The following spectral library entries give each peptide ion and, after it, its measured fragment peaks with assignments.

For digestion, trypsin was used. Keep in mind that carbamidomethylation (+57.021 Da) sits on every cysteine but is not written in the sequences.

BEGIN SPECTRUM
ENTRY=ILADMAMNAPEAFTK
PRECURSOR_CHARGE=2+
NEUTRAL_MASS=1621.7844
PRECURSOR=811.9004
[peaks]
102.055; 4.97 imm(E)
104.053; 7.57 imm(M)
110.071; 6.82
120.081; 6.35 imm(F)
129.102; 15.20 y1-H2O
130.086; 5.01 y1-NH3
136.076; 24.93
147.113; 8.74 y1
157.134; 14.44 internal LA-CO
159.091; 4.45
175.119; 8.29
185.128; 4.88 internal LA
197.128; 4.55
199.180; 92.38 a2
201.123; 14.01
203.085; 4.77 internal MA
209.128; 4.66
215.139; 8.18
216.269; 29.35
216.283; 7.87
216.293; 11.67
216.302; 4.70
227.175; 79.98 b2
229.118; 5.04
243.134; 5.26
248.160; 20.25 y2
265.191; 4.82
298.139; 14.39 internal APE
298.211; 14.90 b3
300.155; 23.86 internal LAD
316.168; 5.63
318.111; 22.12 internal ADM
322.187; 4.48
355.197; 8.07
369.177; 4.33 internal APEA
389.149; 16.04 internal ADMA
395.228; 8.29 y3
413.238; 20.57 b4
431.195; 18.55 internal LADM
445.207; 4.52 internal PEAF
457.207; 4.77
466.265; 23.99 y4
468.282; 4.86
502.231; 22.31
692.360; 100.00 y6
705.270; 5.77
744.299; 4.98
763.396; 31.27 y7
794.844; 5.32
860.414; 6.24
877.442; 37.45 y8
951.453; 5.46
1008.479; 56.88 y9
1079.516; 50.83 y10
1210.557; 22.66 y11
1325.583; 20.41 y12
1396.625; 34.94 y13
END SPECTRUM
Match confidence: 0.99

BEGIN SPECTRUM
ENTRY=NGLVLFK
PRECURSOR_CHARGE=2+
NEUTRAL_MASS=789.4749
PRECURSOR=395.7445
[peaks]
115.050; 2.54
120.081; 20.00 imm(F)
126.066; 1.66
127.050; 7.44
129.102; 28.86 y1-H2O
130.086; 20.43 y1-NH3
136.075; 4.37
143.118; 6.88 internal GL-CO
144.076; 16.17 a2
147.112; 43.65 y1
155.045; 3.22 b2-NH3
171.112; 4.54 internal GL
172.071; 25.83 b2
175.119; 6.45
181.097; 17.60
185.164; 15.54 internal LV-CO
198.123; 1.80
209.092; 10.61
213.148; 1.48
213.159; 25.95 internal LV
223.095; 1.46
223.107; 30.62
225.159; 1.41
226.118; 10.21
231.149; 1.34
233.091; 2.76
233.164; 11.19 internal LF-CO
240.133; 13.07
251.102; 34.11
253.669; 5.40 y4²⁺
261.159; 4.66 internal LF
267.144; 4.64 b3-H2O
268.129; 5.70 b3-NH3
270.180; 10.98 internal GLV
276.170; 12.63 y2-H2O
280.165; 12.05
285.155; 20.96 b3
294.180; 89.94 y2
308.159; 1.41
315.206; 1.76
322.175; 1.37
325.186; 5.44
326.243; 4.60 internal LVL
339.202; 1.47
343.715; 1.77
350.170; 8.41
357.712; 3.54
360.227; 4.37 internal VLF
366.212; 3.16 b4-H2O
367.196; 1.48 b4-NH3
372.227; 3.15
378.718; 13.96
383.263; 4.06 internal GLVL
386.738; 4.39 p-H2O²⁺
407.264; 64.01 y3
417.248; 3.45
421.243; 1.66
463.253; 3.92
506.332; 100.00 y4
516.316; 3.06
530.332; 1.57
619.417; 10.55 y5
676.437; 22.57 y6
686.421; 12.14
END SPECTRUM
Match confidence: 0.99

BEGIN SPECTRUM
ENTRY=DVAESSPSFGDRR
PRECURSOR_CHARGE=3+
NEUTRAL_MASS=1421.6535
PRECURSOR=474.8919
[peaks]
102.055; 6.29 imm(E)
120.081; 2.49 imm(F)
127.087; 16.71
129.066; 5.76
129.102; 14.39
130.086; 4.97
136.076; 2.85
138.055; 2.37
142.086; 7.28
147.076; 14.65
147.113; 12.39
157.061; 3.94
169.097; 4.41
171.112; 3.96 internal VA
173.092; 8.98 internal AE-CO
175.071; 10.86
175.090; 9.20
175.119; 13.85 y1
185.092; 3.14 internal SP
187.108; 100.00 a2
201.087; 12.14 internal AE
201.124; 4.51
215.103; 22.28 b2
218.150; 5.33
258.145; 4.10 a3
270.181; 4.67
276.155; 5.95
286.139; 3.59 b3
300.155; 2.45 internal VAE
313.209; 4.28 y2-H2O
314.193; 2.99 y2-NH3
316.150; 2.80
319.161; 2.79
331.220; 19.45 y2
379.207; 3.59
387.187; 6.73 internal VAES
389.237; 4.66
409.201; 7.28 y7-NH3²⁺
417.714; 13.95 y7²⁺
460.276; 6.64
461.230; 9.06 y8²⁺
478.225; 3.50
504.208; 8.36 internal PSFGD
504.746; 28.37 y9²⁺
560.261; 7.73 y10-H2O²⁺
569.267; 15.27 y10²⁺
573.361; 8.51
579.273; 9.50
586.775; 2.76
587.272; 3.00
595.780; 4.40 y11-H2O²⁺
604.786; 69.53 y11²⁺
631.348; 3.40
633.310; 2.62 y5-NH3
678.339; 9.05
688.388; 8.37
720.343; 3.56 y6-NH3
746.367; 12.90
775.418; 16.76
817.396; 8.01 y7-NH3
834.434; 7.71
862.453; 4.02
904.422; 2.36 y8-NH3
991.457; 2.88 y9-NH3
END SPECTRUM
Match confidence: 0.99

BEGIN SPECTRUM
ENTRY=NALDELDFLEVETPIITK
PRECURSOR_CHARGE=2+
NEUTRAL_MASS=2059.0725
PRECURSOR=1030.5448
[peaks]
120.081; 9.55 imm(F)
129.102; 7.93 y1-H2O
136.075; 6.84
141.066; 6.07
147.113; 9.03 y1
158.092; 34.42 a2
183.149; 7.03 internal PI-CO
186.087; 57.67 b2
211.144; 16.28 internal PI
215.139; 6.17 internal IT
229.118; 13.92 internal LD
233.128; 6.04
240.134; 8.49
243.133; 5.83 internal EL
245.076; 15.27 internal DE
248.160; 34.06 y2
254.149; 7.19
261.123; 7.85
271.176; 6.03 a3
281.160; 8.28 b3-H2O
282.144; 10.05 b3-NH3
299.171; 53.86 b3
300.155; 7.75 internal ALD
324.227; 10.28 internal PII
340.148; 6.21 internal LDE-H2O
358.160; 27.83 internal LDE
361.243; 25.56 y3
367.233; 5.62
376.185; 6.24 internal LDF
396.187; 5.70 b4-H2O
397.170; 9.39 b4-NH3
414.197; 27.61 b4
425.275; 10.96 internal TPII
430.155; 11.79
471.245; 5.99 internal LDEL
473.186; 9.47 internal DELD
498.219; 7.18
505.228; 8.11 internal ELDF
525.230; 8.84 b5-H2O
526.211; 10.44 b5-NH3
543.240; 31.76 b5
571.380; 100.00 y5
586.273; 8.26
611.301; 7.70
618.311; 5.55
639.295; 6.15 b6-NH3
656.322; 9.59 b6
672.427; 47.51 y6
733.337; 9.89
754.327; 6.98 b7-NH3
771.351; 13.18 b7
783.456; 5.88 y7-H2O
801.469; 38.92 y7
834.380; 6.85
900.537; 42.75 y8
901.392; 7.53 b8-NH3
918.419; 9.47 b8
1011.572; 9.03 y9-H2O
1142.665; 50.88 y10
1289.732; 31.40 y11
1404.758; 47.95 y12
1517.841; 19.42 y13
1646.882; 9.36 y14
1761.911; 16.61 y15
END SPECTRUM
Match confidence: 0.99

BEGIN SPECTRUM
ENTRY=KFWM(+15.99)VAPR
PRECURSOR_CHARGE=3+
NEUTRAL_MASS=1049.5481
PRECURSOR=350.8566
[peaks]
110.072; 20.80
116.071; 7.05
120.081; 61.33 imm(F)
127.087; 7.06
129.102; 42.53
130.065; 39.60
130.086; 15.21
136.076; 41.97
147.113; 20.03
157.133; 32.96
158.092; 13.77 y1-NH3
159.091; 7.25 imm(W)
173.128; 9.57
175.119; 94.78 y1
177.102; 9.38
185.165; 12.00
186.124; 4.15
196.144; 17.80
197.128; 13.75
199.180; 9.28
201.087; 7.26
215.139; 10.68
224.139; 9.69
225.102; 8.79
242.123; 8.07
243.133; 6.76
250.636; 26.78
253.166; 13.98
255.145; 21.51 y2-NH3
259.150; 33.37
260.197; 4.32
263.161; 7.77
270.193; 8.04
272.171; 100.00 y2
277.656; 32.91
288.203; 62.65
300.170; 21.35
303.350; 4.49
308.683; 7.12
323.848; 9.59
334.198; 9.12
341.223; 14.97
343.208; 40.48 y3
345.225; 31.01
369.715; 7.53
375.164; 10.52
401.287; 15.45
416.229; 10.05
417.244; 12.40
425.233; 15.62
429.734; 8.73
442.276; 47.97 y4
452.261; 8.17
458.307; 26.83
462.249; 7.53 b3
486.267; 43.41
488.315; 7.25
500.283; 8.11
545.286; 34.62 b4-CH4SO
554.304; 27.08
609.285; 13.60 b4
649.329; 14.92
667.388; 8.98
708.352; 10.33 b5
END SPECTRUM
Match confidence: 0.99

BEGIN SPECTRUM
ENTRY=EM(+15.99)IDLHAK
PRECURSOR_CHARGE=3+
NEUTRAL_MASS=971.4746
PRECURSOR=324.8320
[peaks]
101.071; 11.64
110.071; 29.00 imm(H)
116.071; 7.46
120.081; 5.66
129.066; 7.85
129.102; 25.61 y1-H2O
130.086; 17.72 y1-NH3
136.076; 39.60
139.086; 4.91
143.081; 6.65
147.113; 20.29 y1
160.076; 5.80
161.092; 8.75
166.061; 4.54
167.081; 35.86
169.133; 5.73
173.128; 9.09
175.119; 9.99
178.050; 4.59
178.086; 13.07
178.108; 10.58 y3²⁺
187.144; 4.53
195.076; 100.00
197.128; 4.41
201.123; 18.07 y2-NH3
209.103; 17.75
215.649; 5.68
215.662; 4.73
218.150; 21.64 y2
221.092; 6.28
223.107; 67.09
223.155; 7.29
227.114; 5.78
229.118; 6.65
232.140; 7.79
234.650; 21.13 y4²⁺
235.119; 28.81
248.160; 4.18
249.655; 5.60
251.150; 16.08
259.074; 17.58 b2-H2O
260.485; 8.22
280.165; 19.38
292.163; 18.80 y5²⁺
297.495; 28.17
298.181; 35.82
322.187; 5.57 internal LHA
323.171; 4.25
342.996; 9.91
345.224; 15.95
348.166; 4.28
348.203; 8.36
348.705; 11.54 y6²⁺
355.208; 28.98 y3
361.244; 11.25
366.177; 16.55 internal DLH
423.187; 10.60
437.213; 9.38 internal DLHA
458.308; 10.06
459.310; 26.98
468.292; 16.36 y4
498.301; 12.55
583.319; 55.22 y5
595.355; 22.53
END SPECTRUM
Match confidence: 0.99